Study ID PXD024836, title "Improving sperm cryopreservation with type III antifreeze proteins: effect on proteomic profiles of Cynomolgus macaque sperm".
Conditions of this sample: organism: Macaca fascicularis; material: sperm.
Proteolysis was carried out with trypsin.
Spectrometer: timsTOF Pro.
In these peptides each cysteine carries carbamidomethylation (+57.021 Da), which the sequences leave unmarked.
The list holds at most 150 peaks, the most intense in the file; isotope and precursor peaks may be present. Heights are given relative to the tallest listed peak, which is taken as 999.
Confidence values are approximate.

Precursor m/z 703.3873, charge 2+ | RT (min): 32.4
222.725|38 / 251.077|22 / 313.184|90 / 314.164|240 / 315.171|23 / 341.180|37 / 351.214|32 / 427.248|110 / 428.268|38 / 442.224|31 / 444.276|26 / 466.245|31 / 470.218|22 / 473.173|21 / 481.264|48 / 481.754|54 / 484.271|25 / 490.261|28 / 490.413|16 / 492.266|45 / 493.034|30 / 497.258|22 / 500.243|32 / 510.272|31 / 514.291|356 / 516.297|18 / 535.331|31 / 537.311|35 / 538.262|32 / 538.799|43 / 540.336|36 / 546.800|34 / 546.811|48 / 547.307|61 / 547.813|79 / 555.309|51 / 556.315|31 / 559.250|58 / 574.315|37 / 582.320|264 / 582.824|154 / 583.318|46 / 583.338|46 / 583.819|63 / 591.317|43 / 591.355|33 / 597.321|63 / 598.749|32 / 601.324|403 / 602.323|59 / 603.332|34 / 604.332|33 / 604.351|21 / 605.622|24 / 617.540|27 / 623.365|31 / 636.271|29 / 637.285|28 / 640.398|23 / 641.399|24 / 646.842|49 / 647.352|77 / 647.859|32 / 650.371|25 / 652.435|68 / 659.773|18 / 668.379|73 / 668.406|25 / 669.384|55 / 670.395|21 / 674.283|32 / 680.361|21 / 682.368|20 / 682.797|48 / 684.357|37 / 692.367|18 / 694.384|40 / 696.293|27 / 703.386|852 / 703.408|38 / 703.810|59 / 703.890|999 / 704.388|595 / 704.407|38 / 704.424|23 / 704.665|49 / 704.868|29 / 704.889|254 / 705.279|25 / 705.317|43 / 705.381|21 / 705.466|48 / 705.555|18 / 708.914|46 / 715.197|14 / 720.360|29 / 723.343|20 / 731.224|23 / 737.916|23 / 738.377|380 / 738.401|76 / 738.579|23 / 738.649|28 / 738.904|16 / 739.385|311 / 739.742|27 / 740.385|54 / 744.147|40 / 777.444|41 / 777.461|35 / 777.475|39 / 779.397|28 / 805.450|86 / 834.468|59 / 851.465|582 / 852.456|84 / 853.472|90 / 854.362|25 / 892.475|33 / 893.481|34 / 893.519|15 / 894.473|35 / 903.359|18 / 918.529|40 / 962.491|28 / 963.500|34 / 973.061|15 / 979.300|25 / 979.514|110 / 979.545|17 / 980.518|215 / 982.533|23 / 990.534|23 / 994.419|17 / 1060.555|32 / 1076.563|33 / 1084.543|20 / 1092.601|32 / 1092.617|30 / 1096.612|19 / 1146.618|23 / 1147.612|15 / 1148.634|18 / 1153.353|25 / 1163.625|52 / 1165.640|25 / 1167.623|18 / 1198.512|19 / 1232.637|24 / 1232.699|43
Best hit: LEALQLHSPIER
Confidence in the match: 99%
Mods: none
Formula: C62H104N18O19
Monoisotopic mass: 1404.7725 Da
Backbone bonds with an ion: 8 of 11
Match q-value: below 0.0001
Measured neutral mass: 1404.760 Da
Assignments: ALQ internal 313.184; b3 314.164; b4 427.248; EALQ internal 442.224; y8-H2O++ 481.264; y8-NH3++ 481.754; y8++ 490.261; y4-NH3 497.258; y4 514.291; b5-H2O 537.311; y9++ 546.811; b5 555.309; b5 isotope 556.315; y10++ 582.320; y10++ isotope 582.824; y5 601.324; y5 isotope 602.323; y5 2nd isotope 603.332; a6 640.398; y11++ 646.842; b6-H2O 650.371; b6 668.406; precursor-H2O++ 694.384; precursor++ 703.386; precursor++ isotope 703.890; precursor++ 2nd isotope 704.388; y6-H2O 720.360; y6 738.401; b7 805.450; y7 851.465; b8 892.475; b8 isotope 893.481; y8-NH3 962.491; y8 979.514; y9 1092.617; y10-NH3 1146.618; y10-NH3 isotope 1147.612; y10 1163.625